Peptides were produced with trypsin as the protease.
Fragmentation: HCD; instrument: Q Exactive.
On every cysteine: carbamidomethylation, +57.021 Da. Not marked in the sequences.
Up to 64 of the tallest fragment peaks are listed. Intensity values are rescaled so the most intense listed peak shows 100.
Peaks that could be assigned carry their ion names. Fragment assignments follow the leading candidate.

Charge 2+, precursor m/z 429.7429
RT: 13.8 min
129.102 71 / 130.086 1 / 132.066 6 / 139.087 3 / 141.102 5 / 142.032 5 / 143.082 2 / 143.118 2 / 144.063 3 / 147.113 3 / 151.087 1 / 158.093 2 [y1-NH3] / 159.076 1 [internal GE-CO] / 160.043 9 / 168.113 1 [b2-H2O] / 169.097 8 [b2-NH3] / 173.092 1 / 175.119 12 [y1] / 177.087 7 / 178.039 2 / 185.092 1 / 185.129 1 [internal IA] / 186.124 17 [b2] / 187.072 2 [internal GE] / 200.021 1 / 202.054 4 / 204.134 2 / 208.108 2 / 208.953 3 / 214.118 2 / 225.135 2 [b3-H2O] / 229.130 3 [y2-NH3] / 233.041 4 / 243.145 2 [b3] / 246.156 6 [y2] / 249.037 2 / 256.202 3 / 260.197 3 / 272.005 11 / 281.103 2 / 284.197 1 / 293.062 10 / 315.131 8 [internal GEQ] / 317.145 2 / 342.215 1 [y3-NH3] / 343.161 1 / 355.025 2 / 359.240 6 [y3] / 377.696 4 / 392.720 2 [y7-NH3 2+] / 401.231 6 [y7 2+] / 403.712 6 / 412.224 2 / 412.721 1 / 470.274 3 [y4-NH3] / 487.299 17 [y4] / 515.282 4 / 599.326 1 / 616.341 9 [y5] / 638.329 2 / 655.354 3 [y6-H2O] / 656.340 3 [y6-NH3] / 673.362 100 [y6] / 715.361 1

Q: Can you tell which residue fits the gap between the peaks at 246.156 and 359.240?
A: Taking the difference yields 113.084, in agreement with leucine or isoleucine (L/I), residue mass 113.084.

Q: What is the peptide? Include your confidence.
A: GKGEQIAR [99%]

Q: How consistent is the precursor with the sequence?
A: The error is -0.8 ppm relative to the theoretical m/z of 429.7432.

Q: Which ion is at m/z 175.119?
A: m/z 175.119: y1, the last residue (R), charge 1+.

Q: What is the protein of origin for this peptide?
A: Ras-related protein Rab-10 (RAB10, P61026), residues 135 to 142.

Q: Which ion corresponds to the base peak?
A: m/z 673.362, ion y6, the last 6 residues (GEQIAR), charge 1+.